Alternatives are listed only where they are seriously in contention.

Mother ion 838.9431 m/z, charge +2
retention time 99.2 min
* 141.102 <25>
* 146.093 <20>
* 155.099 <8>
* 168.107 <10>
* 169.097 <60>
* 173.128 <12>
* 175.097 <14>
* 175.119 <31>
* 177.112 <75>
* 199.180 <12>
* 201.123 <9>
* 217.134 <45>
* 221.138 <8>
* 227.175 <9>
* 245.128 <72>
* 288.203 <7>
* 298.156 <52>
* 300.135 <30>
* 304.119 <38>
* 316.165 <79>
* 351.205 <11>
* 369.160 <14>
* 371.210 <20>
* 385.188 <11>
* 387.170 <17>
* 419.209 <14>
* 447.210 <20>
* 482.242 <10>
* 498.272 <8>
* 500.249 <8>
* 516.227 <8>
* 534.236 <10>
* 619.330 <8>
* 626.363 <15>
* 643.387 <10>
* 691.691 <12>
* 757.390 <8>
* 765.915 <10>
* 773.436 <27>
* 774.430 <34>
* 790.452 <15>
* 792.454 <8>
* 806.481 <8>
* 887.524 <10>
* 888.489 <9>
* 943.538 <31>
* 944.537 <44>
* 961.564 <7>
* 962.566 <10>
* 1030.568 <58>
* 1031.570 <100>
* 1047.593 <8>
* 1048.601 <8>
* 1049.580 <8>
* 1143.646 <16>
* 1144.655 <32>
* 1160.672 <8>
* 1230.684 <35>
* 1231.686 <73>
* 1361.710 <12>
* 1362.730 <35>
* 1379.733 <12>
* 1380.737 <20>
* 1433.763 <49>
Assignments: nothing assigned
Proposed peptide: unknown
Observed mass: 1675.872 Da

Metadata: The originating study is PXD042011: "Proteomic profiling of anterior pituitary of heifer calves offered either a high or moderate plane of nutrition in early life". The biological material was derived from Bos taurus. The sample: material: anterior pituitary; time: 21 weeks of age. Proteins were digested with trypsin. These are HCD spectra acquired on Q Exactive HF.